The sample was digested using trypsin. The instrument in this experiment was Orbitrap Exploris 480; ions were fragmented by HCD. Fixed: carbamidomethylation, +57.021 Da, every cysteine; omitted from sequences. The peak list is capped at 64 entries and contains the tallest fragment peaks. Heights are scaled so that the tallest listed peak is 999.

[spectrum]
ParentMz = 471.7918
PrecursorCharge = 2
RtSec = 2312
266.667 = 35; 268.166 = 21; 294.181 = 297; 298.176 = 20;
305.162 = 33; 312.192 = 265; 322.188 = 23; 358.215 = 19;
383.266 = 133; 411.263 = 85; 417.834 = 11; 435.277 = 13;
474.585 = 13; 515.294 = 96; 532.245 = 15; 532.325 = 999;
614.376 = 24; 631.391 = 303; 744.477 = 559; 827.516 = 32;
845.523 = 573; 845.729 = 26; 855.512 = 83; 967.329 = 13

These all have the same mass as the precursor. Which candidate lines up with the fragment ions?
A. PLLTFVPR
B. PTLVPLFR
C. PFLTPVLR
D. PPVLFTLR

B, PTLVPLFR. Compare the matched b and y ions: 1 for A, 9 for B, 2 for C and 2 for D.

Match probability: 0.99
Annotation: 266.67 = y4++, 294.18 = b3-H2O, 305.16 = y2-NH3, 312.19 = b3, 322.19 = y2, 358.22 = int. PLF, 383.27 = a4, 411.26 = b4, 435.28 = y3, 515.29 = y4-NH3, 532.33 = y4, 631.39 = y5, 744.48 = y6, 827.52 = y7-H2O, 845.52 = y7